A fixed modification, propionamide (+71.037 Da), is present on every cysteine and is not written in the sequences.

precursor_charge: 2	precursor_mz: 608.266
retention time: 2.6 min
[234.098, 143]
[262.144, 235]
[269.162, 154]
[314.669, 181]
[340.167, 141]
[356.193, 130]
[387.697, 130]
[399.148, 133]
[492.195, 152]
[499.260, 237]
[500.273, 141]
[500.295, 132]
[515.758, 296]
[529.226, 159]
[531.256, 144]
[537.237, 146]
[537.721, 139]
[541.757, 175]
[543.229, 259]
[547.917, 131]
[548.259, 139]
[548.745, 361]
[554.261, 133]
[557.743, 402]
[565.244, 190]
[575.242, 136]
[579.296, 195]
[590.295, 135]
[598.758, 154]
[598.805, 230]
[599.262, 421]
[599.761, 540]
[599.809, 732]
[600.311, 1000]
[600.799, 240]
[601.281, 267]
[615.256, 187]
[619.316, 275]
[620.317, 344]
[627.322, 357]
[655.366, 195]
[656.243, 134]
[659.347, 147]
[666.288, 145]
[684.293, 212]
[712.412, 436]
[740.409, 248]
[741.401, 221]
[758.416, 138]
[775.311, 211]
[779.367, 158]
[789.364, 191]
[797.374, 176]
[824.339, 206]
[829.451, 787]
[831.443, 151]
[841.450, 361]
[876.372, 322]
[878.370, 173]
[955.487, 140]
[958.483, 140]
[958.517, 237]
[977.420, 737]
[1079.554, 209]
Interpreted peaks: 269.162: y2; 340.167: b3; 356.193: y3; 399.148: internal CSH; 548.745: y9-H2O^2; 557.743: y9^2; 599.262: p-H2O^2; 599.761: p-NH3^2; 601.281: y5; 615.256: b5; 876.372: y7; 977.420: y8
Sequence: THTTCACSHL
Confidence: 99%
Other candidates: nothing close
Modifications: only the fixed ones | Elemental formula: C48H78N16O17S2 | Monoisotopic mass: 1214.5172 Da | Bonds covered: 6 of 9 | Measured neutral mass: 1214.517 Da | Stretches of unproven order: T4-C5, A6-C7, H9-L10

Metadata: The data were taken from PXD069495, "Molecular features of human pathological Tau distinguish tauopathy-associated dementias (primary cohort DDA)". Biological source: Homo sapiens. Experimental condition: material: cerebral cortex; clinical group: chronic traumatic encephalopathy; extract: sarkosyl-insoluble fraction. Cleaved with trypsin. MS/MS acquired on timsTOF Pro.